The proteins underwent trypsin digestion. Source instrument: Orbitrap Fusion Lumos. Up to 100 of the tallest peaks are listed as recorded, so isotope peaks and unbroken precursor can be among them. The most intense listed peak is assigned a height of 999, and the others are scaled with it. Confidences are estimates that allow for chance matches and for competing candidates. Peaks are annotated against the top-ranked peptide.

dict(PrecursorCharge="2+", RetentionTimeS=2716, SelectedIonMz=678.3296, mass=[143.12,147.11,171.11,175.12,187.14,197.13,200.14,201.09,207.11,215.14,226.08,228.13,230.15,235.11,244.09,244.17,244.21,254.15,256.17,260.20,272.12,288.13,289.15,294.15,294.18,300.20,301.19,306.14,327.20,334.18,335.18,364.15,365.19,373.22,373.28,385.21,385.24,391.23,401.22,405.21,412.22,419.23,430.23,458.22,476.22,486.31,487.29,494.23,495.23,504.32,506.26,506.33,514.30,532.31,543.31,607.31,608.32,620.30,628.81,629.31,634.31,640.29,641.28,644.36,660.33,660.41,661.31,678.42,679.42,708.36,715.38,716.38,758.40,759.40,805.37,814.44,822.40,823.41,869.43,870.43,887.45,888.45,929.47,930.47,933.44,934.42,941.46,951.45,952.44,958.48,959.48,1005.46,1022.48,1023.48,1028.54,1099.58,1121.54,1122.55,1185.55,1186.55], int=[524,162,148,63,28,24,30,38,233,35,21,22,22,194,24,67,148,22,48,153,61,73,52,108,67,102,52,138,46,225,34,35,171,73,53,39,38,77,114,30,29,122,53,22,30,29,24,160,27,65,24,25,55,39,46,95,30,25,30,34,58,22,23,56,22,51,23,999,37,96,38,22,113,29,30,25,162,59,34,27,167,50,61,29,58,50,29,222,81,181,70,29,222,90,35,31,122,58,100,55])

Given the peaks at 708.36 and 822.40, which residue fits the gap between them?
The gap amounts to 114.04; the matching residue is asparagine (N) at residue mass 114.04.

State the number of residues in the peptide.
12 residues long.

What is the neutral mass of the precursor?
The neutral mass is 1354.645 Da, from (m/z − 1.00728) × 2.

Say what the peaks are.
147.11 = y1, 294.15 = y2, 365.19 = y3, 494.23 = y4, 607.31 = y5, 708.36 = y6, 822.40 = y7, 951.45 = y8, 1022.48 = y9, 1185.55 = y10, 171.11 = b2, 334.18 = b3, 405.21 = b4, 230.15 = y2-64, 301.19 = y3-64, 430.23 = y4-64, 476.22 = y4-18, 543.31 = y5-64, 644.36 = y6-64, 758.40 = y7-64, 805.37 = y7-17, 887.45 = y8-64, 933.44 = y8-18, 934.42 = y8-17, 958.48 = y9-64, 1005.46 = y9-17, 1121.54 = y10-64, 143.12 = a2, 364.15 = YAE internal, 458.22 = ENTL internal, 335.18 = b3 13C, 495.23 = y4 13C, 608.32 = y5 13C, 759.40 = y7-64 13C, 823.41 = y7 13C, 888.45 = y8-64 13C, 952.44 = y8 13C, 959.48 = y9-64 13C, 1023.48 = y9 13C, 1122.55 = y10-64 13C, 1186.55 = y10 13C

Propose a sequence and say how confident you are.
1) GIYAENTLEAM(+15.99)K	very high
Looks chimeric with: VGVAVDVAGQAGSPK/2 at m/z 677.87, with 244.17 = y2, 256.17 = b3, 327.20 = b4, 715.38 = y8, 814.44 = y9, 929.47 = y10, 1028.54 = y11, 1099.58 = y12